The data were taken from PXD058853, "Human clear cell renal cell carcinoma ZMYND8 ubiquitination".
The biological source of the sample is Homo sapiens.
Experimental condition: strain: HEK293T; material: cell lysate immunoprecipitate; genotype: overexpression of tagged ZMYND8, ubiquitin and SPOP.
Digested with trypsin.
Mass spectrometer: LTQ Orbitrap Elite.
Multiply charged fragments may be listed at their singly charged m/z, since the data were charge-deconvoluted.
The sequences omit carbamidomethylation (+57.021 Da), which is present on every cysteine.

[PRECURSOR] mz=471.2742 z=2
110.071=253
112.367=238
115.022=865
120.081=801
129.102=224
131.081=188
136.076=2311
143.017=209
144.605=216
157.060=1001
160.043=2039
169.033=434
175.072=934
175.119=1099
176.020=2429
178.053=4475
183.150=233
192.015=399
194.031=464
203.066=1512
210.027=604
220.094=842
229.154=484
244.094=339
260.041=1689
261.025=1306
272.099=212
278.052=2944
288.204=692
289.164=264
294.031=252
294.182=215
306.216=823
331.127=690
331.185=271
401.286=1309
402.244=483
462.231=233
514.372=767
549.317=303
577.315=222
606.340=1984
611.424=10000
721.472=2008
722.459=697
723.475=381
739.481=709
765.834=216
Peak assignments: y1 +R 175.119; y2 +L 288.204; y3 +L 401.286; y4 +I 514.372; y5 +P 611.424; y5++ 306.216; y6 +Q 739.481; b2 +SD 203.066; b3 +Q 331.127; y6-NH3 722.459; a2 175.072
Best match: SDQPILLR (almost certain, 99%)
Modified residues: none
Explained intensity: 38%
Source protein: Polymerase delta-interacting protein 3 (POLDIP3, Q9BY77)
Location: 357-364
Measured neutral mass: 940.534 Da
Residues the ladder does not order: S1-D2